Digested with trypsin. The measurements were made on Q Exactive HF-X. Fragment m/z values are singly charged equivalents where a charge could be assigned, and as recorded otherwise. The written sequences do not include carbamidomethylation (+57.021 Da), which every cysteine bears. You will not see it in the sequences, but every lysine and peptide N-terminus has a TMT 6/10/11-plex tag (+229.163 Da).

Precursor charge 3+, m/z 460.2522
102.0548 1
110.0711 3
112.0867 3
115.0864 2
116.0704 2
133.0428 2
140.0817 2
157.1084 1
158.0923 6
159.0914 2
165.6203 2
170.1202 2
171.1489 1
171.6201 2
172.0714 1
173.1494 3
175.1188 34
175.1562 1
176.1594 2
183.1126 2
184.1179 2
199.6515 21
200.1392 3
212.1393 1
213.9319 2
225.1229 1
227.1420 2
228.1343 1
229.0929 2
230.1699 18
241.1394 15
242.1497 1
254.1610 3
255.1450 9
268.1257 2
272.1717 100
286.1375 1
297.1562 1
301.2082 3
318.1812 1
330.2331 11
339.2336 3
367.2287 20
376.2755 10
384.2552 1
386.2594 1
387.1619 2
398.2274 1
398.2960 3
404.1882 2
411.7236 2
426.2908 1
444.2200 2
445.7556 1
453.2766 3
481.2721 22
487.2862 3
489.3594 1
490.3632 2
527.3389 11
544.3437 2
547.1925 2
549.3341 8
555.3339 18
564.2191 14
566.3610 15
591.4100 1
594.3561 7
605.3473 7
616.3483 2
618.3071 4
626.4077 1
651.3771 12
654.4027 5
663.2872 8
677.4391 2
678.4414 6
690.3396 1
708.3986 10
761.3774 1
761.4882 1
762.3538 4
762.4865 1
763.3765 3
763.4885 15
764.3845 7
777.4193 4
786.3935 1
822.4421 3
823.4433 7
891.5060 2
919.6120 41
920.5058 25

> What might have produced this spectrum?
HNLGGNLGDPR
Estimated probability: 99%

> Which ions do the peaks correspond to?
imm H: 110.07
imm R-17: 112.09
y1-18: 157.11
y1-17: 158.09
internal GN: 172.07
y1: 175.12
b1^2+: 184.12
internal NL-28: 200.14
internal NL: 228.13
internal GGN: 229.09
tag ion: 230.17
b2^2+: 241.14
y2-18: 254.16
y2-17: 255.15
y2: 272.17
internal LGD: 286.14
a1: 339.23
b1: 367.23
b6^2+: 411.72
y4: 444.22
a2: 453.28
b2: 481.27
a3: 566.36
b3: 594.36
b4: 651.38
b5: 708.40
b6: 822.44